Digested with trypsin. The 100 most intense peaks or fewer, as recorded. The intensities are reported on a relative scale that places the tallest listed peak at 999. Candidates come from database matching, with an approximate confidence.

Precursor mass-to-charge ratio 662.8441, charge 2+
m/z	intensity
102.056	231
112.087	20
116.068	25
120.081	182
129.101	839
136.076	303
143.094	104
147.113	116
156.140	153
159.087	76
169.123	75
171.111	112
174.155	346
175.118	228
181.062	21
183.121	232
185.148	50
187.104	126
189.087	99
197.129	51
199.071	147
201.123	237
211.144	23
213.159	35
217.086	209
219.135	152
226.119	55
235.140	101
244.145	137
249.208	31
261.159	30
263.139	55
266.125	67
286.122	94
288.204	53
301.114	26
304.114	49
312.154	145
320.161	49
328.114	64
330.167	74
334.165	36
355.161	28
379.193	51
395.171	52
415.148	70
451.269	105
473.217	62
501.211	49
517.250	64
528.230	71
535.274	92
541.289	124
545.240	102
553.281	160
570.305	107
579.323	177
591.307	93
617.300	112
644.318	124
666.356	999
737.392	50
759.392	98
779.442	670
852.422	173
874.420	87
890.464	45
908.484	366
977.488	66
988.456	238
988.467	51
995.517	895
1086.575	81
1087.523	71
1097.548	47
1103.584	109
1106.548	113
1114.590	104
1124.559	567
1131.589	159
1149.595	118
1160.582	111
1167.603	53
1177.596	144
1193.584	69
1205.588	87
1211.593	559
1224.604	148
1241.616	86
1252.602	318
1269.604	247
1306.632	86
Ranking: {"LSESEISQYLR": "near certain"}
Mods: none
Calculated monoisotopic mass: 1323.6670 Da
Cleavages seen: 10 of 10
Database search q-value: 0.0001
Identified fragments:
666.36 y5
995.52 y8
779.44 y6
1124.56 y9
1211.59 y10
908.48 y7
136.08 Imm-Y
201.12 b2
102.06 Imm-E
175.12 y1
579.32 y4
312.15 b3-H2O
1106.55 y9-H2O
451.27 y3
874.42 b8
330.17 b3
528.23 b5-H2O
1193.58 y10-H2O
288.20 y2
304.11 SES internal
890.46 y7-H2O
112.09 Imm-R-NH3